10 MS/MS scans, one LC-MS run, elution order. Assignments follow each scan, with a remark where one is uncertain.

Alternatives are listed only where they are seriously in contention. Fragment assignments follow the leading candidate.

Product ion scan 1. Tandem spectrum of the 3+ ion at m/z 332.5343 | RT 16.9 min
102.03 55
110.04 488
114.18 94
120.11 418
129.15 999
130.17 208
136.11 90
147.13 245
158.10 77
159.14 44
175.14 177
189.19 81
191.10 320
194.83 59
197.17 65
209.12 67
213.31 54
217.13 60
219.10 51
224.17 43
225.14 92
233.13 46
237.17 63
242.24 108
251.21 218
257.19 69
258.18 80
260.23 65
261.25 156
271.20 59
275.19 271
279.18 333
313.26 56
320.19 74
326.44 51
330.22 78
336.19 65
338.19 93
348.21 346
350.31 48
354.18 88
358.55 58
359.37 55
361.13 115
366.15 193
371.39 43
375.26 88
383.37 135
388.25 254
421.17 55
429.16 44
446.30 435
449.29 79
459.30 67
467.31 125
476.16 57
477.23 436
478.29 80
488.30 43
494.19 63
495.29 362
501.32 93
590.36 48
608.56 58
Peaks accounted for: y_1 +K = 147.13, y_2 +K = 275.19, y_3 +L = 388.25, y_4 +I = 501.32, b_2 +[Formyl]-IH = 279.18, b_3 +S = 366.15, b_4 +E = 495.29, b_6^2+ +IL = 361.13, y_1-H2O = 129.15, y_2-H2O = 257.19, y_2-NH3 = 258.18, b_4-H2O = 477.23, a_3 = 338.19, y_4^2+ or a_2 = 251.21, imm H = 110.04, b_4-H2O iso1 = 478.29
Possible peptides: {"[Formyl]-IHSEILKK": "90%"}
Mods: formylation on the N-terminus
Calculated mass: 994.5811 Da
Error: -0.1 ppm
Order taken from the database: I1-H2

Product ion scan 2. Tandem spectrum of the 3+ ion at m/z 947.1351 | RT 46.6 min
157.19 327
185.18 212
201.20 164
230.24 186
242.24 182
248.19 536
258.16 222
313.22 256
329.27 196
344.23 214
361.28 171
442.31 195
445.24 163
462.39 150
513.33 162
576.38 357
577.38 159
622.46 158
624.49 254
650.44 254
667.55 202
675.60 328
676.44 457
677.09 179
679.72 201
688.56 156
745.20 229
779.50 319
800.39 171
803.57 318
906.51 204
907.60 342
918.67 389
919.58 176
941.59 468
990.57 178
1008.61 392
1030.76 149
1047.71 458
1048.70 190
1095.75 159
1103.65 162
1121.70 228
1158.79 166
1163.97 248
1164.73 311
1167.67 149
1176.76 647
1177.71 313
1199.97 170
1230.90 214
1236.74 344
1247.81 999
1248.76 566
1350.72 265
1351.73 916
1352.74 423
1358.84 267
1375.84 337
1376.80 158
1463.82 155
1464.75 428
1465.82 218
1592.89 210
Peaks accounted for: y_2 +TK = 248.19, y_3 +L = 361.28, y_4 +T = 462.39, y_5 +N = 576.38, y_6 +V = 675.60, y_7 +K = 803.57, y_8 +D = 918.67, y_9 +E = 1047.71, y_10 +E = 1176.76, y_11 +A = 1247.81, y_11^2+ = 624.49, y_12 +Q = 1375.84, y_12^2+ = 688.56, y_13^2+ +L = 745.20, y_19^2+ = 1095.75, y_21^2+ +AH = 1199.97, y_21^3+ = 800.39, b_2 +AL = 185.18, b_3 +Q = 313.22, b_4 +E = 442.31, b_5 +A = 513.33, b_6 +H = 650.44, b_7 +Q[Deamidated] = 779.50, b_8 +Q = 907.60, b_9 +T = 1008.61, b_10 +L = 1121.70, b_11 +D = 1236.74, b_12 +D = 1351.73, b_12^2+ = 676.44, b_13 +L = 1464.75, b_14 +Q = 1592.89, y_2-H2O = 230.24, y_10-H2O = 1158.79, y_12-NH3 = 1358.84, b_9-H2O = 990.57, b_10-H2O = 1103.65, b_12-H2O^2+ = 667.55, a_2 = 157.19, a_6 = 622.46, p-H2O^3+ = 941.59, y_5 iso1 = 577.38, y_8 iso1 = 919.58, y_9 iso1 = 1048.70, y_10 iso1 = 1177.71, y_11 iso1 = 1248.76, b_12 iso1 = 1352.74, y_12 iso1 = 1376.80, b_13 iso1 = 1465.82
Possible peptides: {"ALQEAHQ[Deamidated]QTLDDLQAEEDKVNTLTK": "90%", "ALQEAHQQ[Deamidated]TLDDLQAEEDKVNTLTK": "10%"}
Mods: deamidation on Q7
Calculated mass: 2838.3883 Da
Error: -1.7 ppm
Order taken from the database: A1-L2, T24-K25

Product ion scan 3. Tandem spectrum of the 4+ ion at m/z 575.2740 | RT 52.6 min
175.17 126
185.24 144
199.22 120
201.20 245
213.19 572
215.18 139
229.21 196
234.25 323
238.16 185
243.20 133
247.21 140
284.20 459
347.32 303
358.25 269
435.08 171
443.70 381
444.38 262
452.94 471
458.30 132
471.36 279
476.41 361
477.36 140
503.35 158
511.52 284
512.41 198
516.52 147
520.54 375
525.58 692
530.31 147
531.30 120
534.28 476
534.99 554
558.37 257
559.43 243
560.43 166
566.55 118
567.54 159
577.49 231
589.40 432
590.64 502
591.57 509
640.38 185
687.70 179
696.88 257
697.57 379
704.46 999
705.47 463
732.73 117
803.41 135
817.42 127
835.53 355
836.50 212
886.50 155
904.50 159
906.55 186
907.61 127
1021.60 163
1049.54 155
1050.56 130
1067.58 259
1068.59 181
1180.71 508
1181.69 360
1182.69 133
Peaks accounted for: y_2 +SK = 234.25, y_3 +L = 347.32, y_4 +E = 476.41, y_5 +L = 589.40, y_6 +D = 704.46, y_7 +M = 835.53, y_8 +A = 906.55, y_9 +D = 1021.60, y_9^2+ = 511.52, b_4 = 503.35, b_5 +H = 640.38, b_6 +Y = 803.41, b_7 +T = 904.50, b_7^2+ = 452.94, b_8 +Y = 1067.58, b_8^2+ = 534.28, b_9 +L = 1180.71, b_9^2+ = 590.64, b_11^2+ +PD = 696.88, b_12^2+ +A = 732.73, b_7-H2O = 886.50, b_8-H2O = 1049.54, y_4 iso1 = 477.36, y_6 iso1 = 705.47, y_7 iso1 = 836.50, y_8 iso1 = 907.61, b_8-H2O iso1 = 1050.56, b_8 iso1 = 1068.59, b_9 iso1 = 1181.69
Possible peptides: {"[Formyl]-HSLHHYTYLPDAMDLELSK": "75%", "HS[Formyl]LHHYTYLPDAMDLELSK": "5%"}

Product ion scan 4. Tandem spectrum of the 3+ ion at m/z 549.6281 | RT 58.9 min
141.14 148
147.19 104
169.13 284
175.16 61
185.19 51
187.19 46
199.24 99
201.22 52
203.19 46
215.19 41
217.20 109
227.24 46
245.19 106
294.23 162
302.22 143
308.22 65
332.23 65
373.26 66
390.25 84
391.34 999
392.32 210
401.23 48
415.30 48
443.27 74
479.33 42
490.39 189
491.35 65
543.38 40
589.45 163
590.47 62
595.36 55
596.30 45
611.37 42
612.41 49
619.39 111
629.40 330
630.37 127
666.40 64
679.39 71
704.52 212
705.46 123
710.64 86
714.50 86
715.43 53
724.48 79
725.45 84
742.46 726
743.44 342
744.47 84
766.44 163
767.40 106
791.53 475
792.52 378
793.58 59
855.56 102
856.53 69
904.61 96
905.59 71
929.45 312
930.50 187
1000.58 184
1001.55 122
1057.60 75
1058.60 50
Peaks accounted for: y_1 +K = 147.19, y_2 +F = 294.23, y_3 +P = 391.34, y_4 +V = 490.39, y_5 +V = 589.45, y_6 +D = 704.52, y_7 +S = 791.53, y_8 +L = 904.61, b_4 = 443.27, b_6 +EG = 629.40, b_7 +L = 742.46, b_8 +L = 855.56, b_10 +SD = 1057.60, y_3-H2O = 373.26, b_6-H2O = 611.37, b_6-NH3 = 612.41, b_7-NH3 = 725.45, b_12-H2O^2+ = 619.39, a_4 = 415.30, y_3 iso1 = 392.32, y_4 iso1 = 491.35, y_5 iso1 = 590.47, b_6 iso1 = 630.37, y_6 iso1 = 705.46, b_7 iso1 = 743.44, b_8 iso1 = 856.53, y_8 iso1 = 905.59, b_10 iso1 = 1058.60
Possible peptides: {"KAQDEGLLSDVVPFK picked at isotope +1": "80%"}

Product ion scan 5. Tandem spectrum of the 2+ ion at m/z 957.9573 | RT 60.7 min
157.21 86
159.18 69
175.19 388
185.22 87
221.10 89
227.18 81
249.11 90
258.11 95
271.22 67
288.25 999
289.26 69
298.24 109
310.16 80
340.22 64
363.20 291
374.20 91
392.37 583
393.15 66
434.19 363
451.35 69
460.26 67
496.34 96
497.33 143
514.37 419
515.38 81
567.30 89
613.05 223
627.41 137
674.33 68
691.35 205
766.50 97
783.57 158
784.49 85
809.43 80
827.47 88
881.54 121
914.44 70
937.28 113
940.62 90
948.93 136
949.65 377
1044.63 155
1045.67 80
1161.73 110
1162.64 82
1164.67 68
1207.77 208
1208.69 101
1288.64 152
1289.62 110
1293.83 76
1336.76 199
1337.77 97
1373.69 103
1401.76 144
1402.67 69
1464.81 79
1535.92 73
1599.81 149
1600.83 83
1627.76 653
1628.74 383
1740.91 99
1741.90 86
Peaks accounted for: y_1 +R = 175.19, y_2 +L = 288.25, y_4 +PE = 514.37, y_5 +I = 627.41, y_6 +R = 783.57, y_9^2+ +YYD = 613.05, b_2 +[Formyl]-GY = 249.11, b_3 +N = 363.20, b_4 +A = 434.19, b_6 +QE = 691.35, b_10 = 1288.64, b_11 +I = 1401.76, b_13 +PE = 1627.76, b_14 +L = 1740.91, y_1-H2O = 157.21, y_2-NH3 = 271.22, y_4-H2O = 496.34, y_4-NH3 = 497.33, y_6-NH3 = 766.50, y_7-NH3 = 881.54, y_8-NH3 = 1044.63, y_9-NH3 = 1207.77, y_10-NH3 = 1336.76, y_11-NH3 = 1464.81, y_12-NH3 = 1535.92, b_6-NH3 = 674.33, a_2 = 221.10, a_11 = 1373.69, a_13 = 1599.81, p-H2O^2+ = 948.93, y_4 iso1 = 515.38, y_6 iso1 = 784.49, y_8-NH3 iso1 = 1045.67, y_9-NH3 iso1 = 1208.69, b_10 iso1 = 1289.62, y_10-NH3 iso1 = 1337.77, b_11 iso1 = 1402.67, b_13 iso1 = 1628.74, b_14 iso1 = 1741.90
Possible peptides: {"[Formyl]-GYNAQEYYDRIPELR": "85%"}
Mods: formylation on the N-terminus
Calculated mass: 1913.8908 Da
Error: +4.8 ppm
Order taken from the database: G1-Y2, Q5-E6, Y7-D9, P12-E13

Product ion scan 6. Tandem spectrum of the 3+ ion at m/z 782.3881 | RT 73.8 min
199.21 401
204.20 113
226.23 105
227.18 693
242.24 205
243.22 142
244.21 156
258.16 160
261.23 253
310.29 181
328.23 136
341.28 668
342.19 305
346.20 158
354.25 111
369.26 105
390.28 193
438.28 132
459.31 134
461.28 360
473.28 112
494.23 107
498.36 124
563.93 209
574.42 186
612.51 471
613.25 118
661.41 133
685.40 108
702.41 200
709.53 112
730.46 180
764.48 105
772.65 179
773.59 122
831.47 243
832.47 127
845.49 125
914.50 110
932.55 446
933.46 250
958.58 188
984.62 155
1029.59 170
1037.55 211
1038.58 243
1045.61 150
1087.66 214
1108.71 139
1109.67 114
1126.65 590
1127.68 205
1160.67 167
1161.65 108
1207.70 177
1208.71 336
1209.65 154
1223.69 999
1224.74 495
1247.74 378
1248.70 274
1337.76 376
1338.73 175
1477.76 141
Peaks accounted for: y_2 +GK = 204.20, y_3 +G = 261.23, y_4 +E = 390.28, y_5 +A = 461.28, y_6 +I = 574.42, y_7 +Q = 702.41, y_8 +E = 831.47, y_9 +T = 932.55, y_10 +L = 1045.61, y_11 +D = 1160.67, y_12 +S = 1247.74, b_8 = 984.62, y_7-NH3 = 685.40, y_9-H2O = 914.50, b_2-H2O = 226.23, b_2-NH3 = 227.18, b_3-H2O = 354.25, b_2 or y_3-NH3 = 244.21, y_8 iso1 = 832.47, y_9 iso1 = 933.46, y_11 iso1 = 1161.65, y_12 iso1 = 1248.70
Possible peptides: {"ENKNLQQEISDLTEQIAEGGK picked at isotope +1": "55%", "ENKNLQQ[Deamidated]EISDLTEQIAEGGK": "15%", "ENKN[Deamidated]LQQEISDLTEQIAEGGK": "10%"}

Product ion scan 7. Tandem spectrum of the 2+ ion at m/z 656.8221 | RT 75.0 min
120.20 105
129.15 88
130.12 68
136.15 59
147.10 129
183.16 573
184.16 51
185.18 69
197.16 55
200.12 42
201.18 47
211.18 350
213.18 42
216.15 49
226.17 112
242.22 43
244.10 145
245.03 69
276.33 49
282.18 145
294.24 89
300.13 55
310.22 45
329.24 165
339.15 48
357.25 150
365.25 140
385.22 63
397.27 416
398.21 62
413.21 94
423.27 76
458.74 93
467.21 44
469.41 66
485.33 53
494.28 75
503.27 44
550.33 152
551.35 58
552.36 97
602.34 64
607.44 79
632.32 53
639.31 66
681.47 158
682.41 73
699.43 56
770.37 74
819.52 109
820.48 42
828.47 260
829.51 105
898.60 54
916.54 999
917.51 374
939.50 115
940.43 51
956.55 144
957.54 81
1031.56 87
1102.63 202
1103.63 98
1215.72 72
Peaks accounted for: y_1 +K = 147.10, y_2 +F = 294.24, y_3 +A = 365.25, y_5 +GQ = 550.33, y_6 +M = 681.47, y_7 +F = 828.47, y_8 +Q = 956.55, b_2 +[Formyl]-TN = 244.10, b_3 +L = 357.25, b_4 +Q = 485.33, b_5 +F = 632.32, y_1-H2O = 129.15, y_8-NH3 = 939.50, b_2-H2O = 226.17, b_3-H2O = 339.15, b_4-H2O = 467.21, a_2 = 216.15, a_3 = 329.24, imm F = 120.20, y_5 iso1 = 551.35, y_6 iso1 = 682.41, y_7 iso1 = 829.51, y_8-NH3 iso1 = 940.43, y_8 iso1 = 957.54
Possible peptides: {"[Formyl]-TNLQFMGQAFK": "85%"}
Mods: formylation on the N-terminus
Calculated mass: 1311.6282 Da
Error: +1.1 ppm
Source protein: Titin (TTN, Q8WZ42)
Residues: 33729-33739
Order taken from the database: T1-N2, G7-Q8

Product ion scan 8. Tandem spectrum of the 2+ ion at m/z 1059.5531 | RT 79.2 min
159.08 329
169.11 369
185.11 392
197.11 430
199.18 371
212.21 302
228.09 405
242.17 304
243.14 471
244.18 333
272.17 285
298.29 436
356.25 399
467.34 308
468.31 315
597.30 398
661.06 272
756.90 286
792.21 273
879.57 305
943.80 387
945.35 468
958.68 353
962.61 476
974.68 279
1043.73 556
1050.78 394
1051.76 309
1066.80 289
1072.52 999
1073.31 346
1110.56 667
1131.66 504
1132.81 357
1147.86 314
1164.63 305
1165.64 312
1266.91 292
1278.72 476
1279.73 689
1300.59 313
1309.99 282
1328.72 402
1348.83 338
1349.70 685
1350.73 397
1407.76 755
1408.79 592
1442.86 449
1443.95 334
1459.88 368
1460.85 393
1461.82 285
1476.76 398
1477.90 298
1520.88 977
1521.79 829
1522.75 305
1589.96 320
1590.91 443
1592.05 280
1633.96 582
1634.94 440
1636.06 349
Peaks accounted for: y_2 +PR = 272.17, y_5 +EPV = 597.30, y_9 = 1131.66, y_10 +F = 1278.72, y_11 +E = 1407.76, y_12 +L = 1520.88, y_13 +L = 1633.96, b_4-H2O = 467.34, y_4 or b_4-NH3 = 468.31, p-H2O^2+ = 1050.78, imm W = 159.08, y_9 iso1 = 1132.81, y_11 iso1 = 1408.79, y_13 iso1 = 1634.94
Possible peptides: {"KN[Deamidated]QLLLEFSFWNEPVPR": "50%", "KNQLLLEFSFWN[Deamidated]EPVPR": "40%"}
Source protein: Protein NipSnap homolog 2 (NIPSNAP2, O75323)
Residues: 165-181

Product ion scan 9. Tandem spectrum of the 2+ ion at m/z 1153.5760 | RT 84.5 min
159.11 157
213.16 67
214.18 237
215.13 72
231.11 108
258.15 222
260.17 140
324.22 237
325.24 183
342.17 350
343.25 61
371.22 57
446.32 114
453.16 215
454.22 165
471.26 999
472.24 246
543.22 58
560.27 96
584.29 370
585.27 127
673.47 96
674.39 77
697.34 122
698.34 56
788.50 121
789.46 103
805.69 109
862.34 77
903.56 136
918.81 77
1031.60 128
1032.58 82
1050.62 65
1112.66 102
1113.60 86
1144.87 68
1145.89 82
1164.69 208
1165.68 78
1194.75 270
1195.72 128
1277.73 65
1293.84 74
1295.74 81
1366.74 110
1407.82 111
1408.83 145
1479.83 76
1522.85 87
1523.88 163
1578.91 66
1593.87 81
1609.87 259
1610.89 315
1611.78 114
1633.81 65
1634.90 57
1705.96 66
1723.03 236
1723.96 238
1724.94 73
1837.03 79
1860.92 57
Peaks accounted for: y_2 +LK = 260.17, y_3 +W = 446.32, y_4 +N = 560.27, y_5 +L = 673.47, y_6 +D = 788.50, y_7 +D = 903.56, y_8 +K = 1031.60, y_9 +Y = 1194.75, y_10 +V = 1293.84, y_11 +N = 1407.82, y_12 +D = 1522.85, y_13 +S = 1609.87, y_13^2+ = 805.69, y_14 +L = 1723.03, y_14^2+ = 862.34, y_15^2+ +I = 918.81, b_2 +[Formyl]-NA = 214.18, b_3 +Q = 342.17, b_4 +E = 471.26, b_5 +I = 584.29, b_6 +L = 697.34, b_10 = 1112.66, b_14 = 1633.81, b_16 +LN = 1860.92, y_4-NH3 = 543.22, y_14-NH3 = 1705.96, b_3-H2O = 324.22, b_4-H2O = 453.16, p-H2O^2+ = 1144.87, imm W = 159.11, b_4 iso1 = 472.24, b_5 iso1 = 585.27, b_6 iso1 = 698.34, y_8 iso1 = 1032.58, b_10 iso1 = 1113.60, y_9 iso1 = 1195.72, y_13 iso1 = 1610.89, b_14 iso1 = 1634.90, y_14 iso1 = 1723.96
Possible peptides: {"[Formyl]-NAQEILSDNVYKDDLNWLK": "90%"}
Mods: formylation on the N-terminus
Calculated mass: 2305.1226 Da
Error: +6.4 ppm
Source protein: Nebulin (NEB, P20929)
Residues: 6290-6308
Order taken from the database: N1-A2, L18-K19

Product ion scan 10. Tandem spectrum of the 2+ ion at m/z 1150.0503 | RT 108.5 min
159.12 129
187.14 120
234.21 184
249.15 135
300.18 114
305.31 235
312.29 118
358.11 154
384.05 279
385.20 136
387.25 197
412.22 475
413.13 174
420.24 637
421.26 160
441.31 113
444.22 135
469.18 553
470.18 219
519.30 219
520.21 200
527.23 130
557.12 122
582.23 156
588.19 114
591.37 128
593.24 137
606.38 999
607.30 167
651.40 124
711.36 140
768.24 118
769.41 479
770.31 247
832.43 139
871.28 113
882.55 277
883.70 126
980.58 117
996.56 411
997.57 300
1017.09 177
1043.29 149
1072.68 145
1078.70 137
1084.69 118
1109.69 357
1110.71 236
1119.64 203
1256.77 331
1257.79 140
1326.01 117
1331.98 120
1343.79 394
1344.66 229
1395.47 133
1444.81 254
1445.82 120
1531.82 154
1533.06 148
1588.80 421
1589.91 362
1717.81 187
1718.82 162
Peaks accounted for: y_2 +SK = 234.21, y_3 +A = 305.31, y_4 +D = 420.24, y_5 +V = 519.30, y_6 +S = 606.38, y_7 +Y = 769.41, y_8 +L = 882.55, y_9 +N = 996.56, y_10 +L = 1109.69, y_11 +F = 1256.77, y_12 +S = 1343.79, y_13 +T = 1444.81, y_14 +S = 1531.82, y_15 +G = 1588.80, y_16 +E = 1717.81, b_3 +C[Trioxidation]FI = 412.22, b_4 +G = 469.18, b_5 +L = 582.23, b_6 +E = 711.36, b_7 +G = 768.24, a_4 = 441.31, b_3 iso1 = 413.13, y_4 iso1 = 421.26, b_4 iso1 = 470.18, y_6 iso1 = 607.30, y_7 iso1 = 770.31, y_8 iso1 = 883.70, y_9 iso1 = 997.57, y_10 iso1 = 1110.71, y_11 iso1 = 1257.79, y_12 iso1 = 1344.66, y_13 iso1 = 1445.82, y_15 iso1 = 1589.91, y_16 iso1 = 1718.82
Possible peptides: {"C[Trioxidation]FIGLEGSTSFLNLYSVDASK": "85%"}
Mods: trioxidation on C1
Calculated mass: 2298.0726 Da
Error: +5.9 ppm
Source protein: Titin (TTN, Q8WZ42)
Residues: 6303-6323
Order taken from the database: C1-I3, S20-K21

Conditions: The biological material was derived from Homo sapiens. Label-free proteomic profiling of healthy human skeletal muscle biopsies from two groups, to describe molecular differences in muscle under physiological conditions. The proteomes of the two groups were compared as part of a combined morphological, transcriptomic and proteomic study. The sample: material: skeletal muscle biopsy; clinical group: healthy (no neuromuscular disorder); extract: whole tissue protein lysate, tryptic digest. The protease here was trypsin. The instrument was Orbitrap Fusion Lumos, and the fragmentation method was HCD. MS2 resolution: low (0.5 m/z tolerance).